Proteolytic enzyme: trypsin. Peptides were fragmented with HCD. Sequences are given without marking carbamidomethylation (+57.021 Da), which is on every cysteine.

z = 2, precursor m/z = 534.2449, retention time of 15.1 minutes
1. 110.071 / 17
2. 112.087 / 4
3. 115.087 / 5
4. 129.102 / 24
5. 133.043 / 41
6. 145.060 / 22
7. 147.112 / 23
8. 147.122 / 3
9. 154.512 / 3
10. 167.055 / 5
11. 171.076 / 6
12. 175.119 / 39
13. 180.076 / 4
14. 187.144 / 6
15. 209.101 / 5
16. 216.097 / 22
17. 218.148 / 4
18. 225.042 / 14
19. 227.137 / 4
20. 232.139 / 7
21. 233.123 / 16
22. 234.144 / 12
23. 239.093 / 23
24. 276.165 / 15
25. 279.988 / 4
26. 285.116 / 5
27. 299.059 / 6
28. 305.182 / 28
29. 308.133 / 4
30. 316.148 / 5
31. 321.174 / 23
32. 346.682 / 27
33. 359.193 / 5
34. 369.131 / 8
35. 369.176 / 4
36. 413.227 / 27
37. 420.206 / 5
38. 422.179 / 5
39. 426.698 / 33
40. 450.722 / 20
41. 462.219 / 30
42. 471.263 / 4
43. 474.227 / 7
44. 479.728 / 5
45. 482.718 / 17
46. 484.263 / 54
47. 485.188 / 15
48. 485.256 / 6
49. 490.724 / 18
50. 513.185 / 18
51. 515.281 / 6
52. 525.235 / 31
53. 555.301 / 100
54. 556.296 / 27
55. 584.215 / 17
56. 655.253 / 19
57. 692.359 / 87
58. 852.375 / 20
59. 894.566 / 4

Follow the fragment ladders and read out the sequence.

Charge 2+ and m/z 534.2449 put the neutral mass of the precursor at 1066.475 Da.

The y series goes from the C-terminus, and its starting value is water plus a proton (19.018):
y1 175.119: +156.101 = R
y2 276.165: +101.046 = T
y3 413.227: +137.062 = H
y4 484.263: +71.036 = A
y5 555.301: +71.038 = A
y6 692.359: +137.058 = H
y7 852.375: +160.016 = C(+57.02)
Whole peptide (MH+) minus the last y ion: 215.11 = maybe K + S, or N + T, or Q + S; order not shown

The b ladder begins at 1.007 (a proton) and is read from the N-terminus:
b2 145.060: +144.053 = maybe G + S; order not shown
b3 216.097: +71.037 = A
b5 513.185: +297.088 = maybe C(+57.02) + H; order not shown
b6 584.215: +71.030 = A
b7 655.253: +71.038 = A
MH+ less water exceeds the last b ion by 394.22, corresponding to unidentified residues

Partial sequence: (144.053 Da)ACHAAHTR.

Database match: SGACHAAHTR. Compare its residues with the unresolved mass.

- SG: calculated 144.053, observed 144.053
Its calculated mass is 1066.473 Da, and the precursor gives 1066.475.

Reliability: very high
Assignments: 110.071 = imm. H; 112.087 = imm. R-NH3; 133.043 = imm. C(cam); 145.060 = b2; 175.119 = y1; 209.101 = internal HA; 216.097 = b3; 276.165 = y2; 346.682 = y6^2; 369.131 = internal ACH; 413.227 = y3; 426.698 = y7^2; 462.219 = y8^2; 484.263 = y4; 485.188 = a5; 490.724 = y9^2; 513.185 = b5; 525.235 = parent-H2O^2; 555.301 = y5; 584.215 = b6; 655.253 = b7; 692.359 = y6; 852.375 = y7